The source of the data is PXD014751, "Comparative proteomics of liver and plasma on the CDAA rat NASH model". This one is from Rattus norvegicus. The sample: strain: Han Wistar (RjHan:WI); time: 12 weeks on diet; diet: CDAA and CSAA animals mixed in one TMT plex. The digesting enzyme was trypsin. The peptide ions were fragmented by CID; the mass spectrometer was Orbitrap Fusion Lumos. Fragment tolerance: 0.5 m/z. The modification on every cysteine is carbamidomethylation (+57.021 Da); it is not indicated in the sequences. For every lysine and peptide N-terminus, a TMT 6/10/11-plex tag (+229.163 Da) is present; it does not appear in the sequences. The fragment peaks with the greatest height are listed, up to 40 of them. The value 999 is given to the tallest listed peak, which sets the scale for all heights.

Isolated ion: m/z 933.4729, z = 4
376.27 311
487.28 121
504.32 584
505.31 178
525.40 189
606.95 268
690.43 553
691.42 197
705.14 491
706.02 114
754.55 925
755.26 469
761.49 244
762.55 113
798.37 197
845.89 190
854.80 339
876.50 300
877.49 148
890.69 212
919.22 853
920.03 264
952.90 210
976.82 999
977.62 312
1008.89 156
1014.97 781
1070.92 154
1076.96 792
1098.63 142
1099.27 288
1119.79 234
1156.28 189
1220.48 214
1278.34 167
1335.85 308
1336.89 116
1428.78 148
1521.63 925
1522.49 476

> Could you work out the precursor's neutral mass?
That works out to 3729.862 Da: (m/z − 1.00728) × 4.

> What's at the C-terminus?
K = lysine.

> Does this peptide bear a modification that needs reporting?
No, none to report.

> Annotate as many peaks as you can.
y1 = 376.27; y2 = 504.32; y3 = 690.43; y4 = 761.49; y5 = 876.50; y12++ = 890.69; b5++ = 525.40; b6++ = 606.95; b8++ = 705.14; b9++ = 754.55; b10++ = 798.37; b11++ = 854.80; b12++ = 919.22; b13++ = 976.82; b15++ = 1098.63; b16++ = 1156.28; b17++ = 1220.48; b22++ = 1521.63; y2-NH3 = 487.28; y2 iso1 = 505.31; y3 iso1 = 691.42; y4 iso1 = 762.55; y5 iso1 = 877.49

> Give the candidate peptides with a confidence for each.
SFIKDYPVVSIEDPFDQDDWDAWQK
Assignment confidence: very strong